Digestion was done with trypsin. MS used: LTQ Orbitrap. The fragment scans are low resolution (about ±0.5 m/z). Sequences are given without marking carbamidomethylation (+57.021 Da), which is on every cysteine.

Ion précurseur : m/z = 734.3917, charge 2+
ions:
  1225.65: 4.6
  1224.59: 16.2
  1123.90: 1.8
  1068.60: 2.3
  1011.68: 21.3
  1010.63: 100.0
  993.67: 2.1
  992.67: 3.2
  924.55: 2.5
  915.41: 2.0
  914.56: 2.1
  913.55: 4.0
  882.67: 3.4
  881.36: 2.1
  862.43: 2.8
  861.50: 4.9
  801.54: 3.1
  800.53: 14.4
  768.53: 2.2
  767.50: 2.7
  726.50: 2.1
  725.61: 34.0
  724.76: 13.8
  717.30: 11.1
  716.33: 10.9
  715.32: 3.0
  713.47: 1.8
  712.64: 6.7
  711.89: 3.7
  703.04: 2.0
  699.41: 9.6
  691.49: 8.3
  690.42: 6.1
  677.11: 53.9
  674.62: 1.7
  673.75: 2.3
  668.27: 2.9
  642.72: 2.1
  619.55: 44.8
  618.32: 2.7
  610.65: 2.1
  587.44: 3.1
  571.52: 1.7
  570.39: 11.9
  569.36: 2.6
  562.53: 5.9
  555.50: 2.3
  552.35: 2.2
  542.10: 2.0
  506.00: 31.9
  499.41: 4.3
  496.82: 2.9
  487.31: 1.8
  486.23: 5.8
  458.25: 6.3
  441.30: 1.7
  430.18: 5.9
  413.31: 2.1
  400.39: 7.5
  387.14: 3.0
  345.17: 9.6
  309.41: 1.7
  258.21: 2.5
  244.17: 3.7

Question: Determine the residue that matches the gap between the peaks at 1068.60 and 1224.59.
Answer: Gap 155.99: arginine (R), residue mass 156.10.

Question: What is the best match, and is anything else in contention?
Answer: DDNLPLTEAVRPK
Assignment confidence: 0.99

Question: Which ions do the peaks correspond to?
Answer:
244.17 → y2
345.17 → b3
400.39 → y3
430.18 → a4
441.30 → b4-NH3
458.25 → b4
499.41 → y4
506.00 → y9++
552.35 → y5-H2O
562.53 → y10++
570.39 → y5
571.52 → y5 M+1
619.55 → y11++
677.11 → y12++
699.41 → y6
725.61 → prec-H2O++
800.53 → y7
801.54 → y7 M+1
881.36 → b8-NH3
913.55 → y8
914.56 → y8 M+1
992.67 → y9-H2O
1010.63 → y9
1011.68 → y9 M+1
1068.60 → b10
1224.59 → b11
1225.65 → b11 M+1

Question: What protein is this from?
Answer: Synapse-associated protein 1 (Syap1, Q9D5V6), residues 249 to 261.